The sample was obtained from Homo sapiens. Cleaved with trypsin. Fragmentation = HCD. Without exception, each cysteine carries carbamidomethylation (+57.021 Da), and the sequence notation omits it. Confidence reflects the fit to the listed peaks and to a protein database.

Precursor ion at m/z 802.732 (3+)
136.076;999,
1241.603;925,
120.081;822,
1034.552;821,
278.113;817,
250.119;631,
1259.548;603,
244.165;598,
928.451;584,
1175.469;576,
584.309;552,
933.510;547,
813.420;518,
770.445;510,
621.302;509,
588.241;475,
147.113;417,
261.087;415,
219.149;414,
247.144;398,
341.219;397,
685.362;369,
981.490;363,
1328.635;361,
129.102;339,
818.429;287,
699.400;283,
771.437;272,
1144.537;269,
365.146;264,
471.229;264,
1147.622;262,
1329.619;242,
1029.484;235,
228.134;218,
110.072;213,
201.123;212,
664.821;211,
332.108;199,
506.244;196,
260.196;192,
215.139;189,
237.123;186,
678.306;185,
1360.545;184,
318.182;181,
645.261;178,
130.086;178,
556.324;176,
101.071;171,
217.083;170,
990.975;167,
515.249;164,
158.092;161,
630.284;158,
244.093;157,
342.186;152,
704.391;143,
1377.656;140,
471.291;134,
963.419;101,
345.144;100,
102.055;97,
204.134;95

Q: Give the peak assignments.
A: 147.113 = y1 +K, 244.165 = y2 +P, 471.291 = y4 +NL, 699.400 = y6 +DL, 770.445 = y7 +A, 933.510 = y8 +Y, 1034.552 = y9 +T, 1147.622 = y10 +I, 342.186 = b3 +NAR, 471.229 = b4 +E, 584.309 = b5 +I, 685.362 = b6 +T, 813.420 = b7 +Q, 928.451 = b8 +D, 1029.484 = b9 +T, 515.249 = b9++, 1144.537 = b10 +N[Deamidated], 1259.548 = b11 +D, 630.284 = b11++, 129.102 = y1-H2O, 130.086 = y1-NH3, 506.244 = b9-H2O++, 678.306 = b12-NH3++, 158.092 = a2, 556.324 = a5, 215.139 = int IT, 217.083 = int DT, 228.134 = int LN, 244.093 = int QD, 332.108 = int DTN[Deamidated], 341.219 = int LNL, 101.071 = immonium Q, 102.055 = immonium E, 136.076 = immonium Y

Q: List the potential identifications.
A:
1. NAREITQDTN[Deamidated]DITYADLNLPK - very high, 99%

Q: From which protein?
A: Tyrosine-protein phosphatase non-receptor type substrate 1 (SIRPA, P78324), residues 416 to 436.

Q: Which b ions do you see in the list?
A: b3, b4, b5, b6, b7, b8, b9, b10 and b11.